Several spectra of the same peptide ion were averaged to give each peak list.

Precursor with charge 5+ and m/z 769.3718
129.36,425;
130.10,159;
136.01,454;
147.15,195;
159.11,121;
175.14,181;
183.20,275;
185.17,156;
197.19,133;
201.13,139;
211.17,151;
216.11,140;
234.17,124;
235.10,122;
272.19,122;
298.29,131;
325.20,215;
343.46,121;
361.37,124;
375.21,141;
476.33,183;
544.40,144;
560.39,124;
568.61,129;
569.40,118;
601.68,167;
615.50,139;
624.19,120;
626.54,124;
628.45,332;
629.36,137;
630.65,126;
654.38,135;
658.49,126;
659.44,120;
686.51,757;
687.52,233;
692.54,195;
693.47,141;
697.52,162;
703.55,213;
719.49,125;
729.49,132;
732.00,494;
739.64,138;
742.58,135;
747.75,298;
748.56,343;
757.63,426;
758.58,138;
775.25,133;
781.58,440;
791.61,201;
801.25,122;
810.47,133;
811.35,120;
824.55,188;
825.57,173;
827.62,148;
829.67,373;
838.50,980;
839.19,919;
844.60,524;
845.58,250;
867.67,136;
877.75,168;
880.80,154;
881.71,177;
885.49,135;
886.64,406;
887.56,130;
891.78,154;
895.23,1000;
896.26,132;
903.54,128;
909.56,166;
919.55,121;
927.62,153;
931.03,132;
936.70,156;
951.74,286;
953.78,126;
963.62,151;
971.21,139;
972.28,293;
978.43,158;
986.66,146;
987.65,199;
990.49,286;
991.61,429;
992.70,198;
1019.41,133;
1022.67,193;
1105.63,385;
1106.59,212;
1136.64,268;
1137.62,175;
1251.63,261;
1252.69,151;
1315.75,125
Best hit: DSLDEHIVIHMDGVNILAVNYGSVDGC[Carbamidomethyl]QYPRPMK [0.99]
Elemental formula: C166H260N46O53S3
Intensity explained: 36%
Cleavages seen: 20 of 33
Order not shown by the fragments: D1-E5, H10-D12, A18-V19, Y21-V24, G26-C27, P30-R31, P32-M33
Explained peaks: [(136.01, "Imm-Y"), (147.15, "y1"), (175.14, "a2"), (185.17, "b2-H2O"), (298.29, "b3-H2O"), (375.21, "y3"), (560.39, "b5"), (626.54, "y10^2+"), (628.45, "y5"), (629.36, "y5 13C"), (697.52, "b6"), (703.55, "b12^2+"), (732.00, "b13^2+"), (781.58, "b14^2+"), (791.61, "y6"), (810.47, "b7"), (829.67, "y14^2+"), (838.50, "b15^2+"), (886.64, "y15^2+"), (895.23, "b16^2+"), (909.56, "b8"), (919.55, "y7"), (951.74, "b17^2+"), (1022.67, "b9"), (1136.64, "y9"), (1137.62, "y9 13C"), (1251.63, "y10"), (1252.69, "y10 13C")]

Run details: The origin of the sample is Zea mays. MS2 fragmentation method: HCD. Fragment tolerance: 0.5 m/z.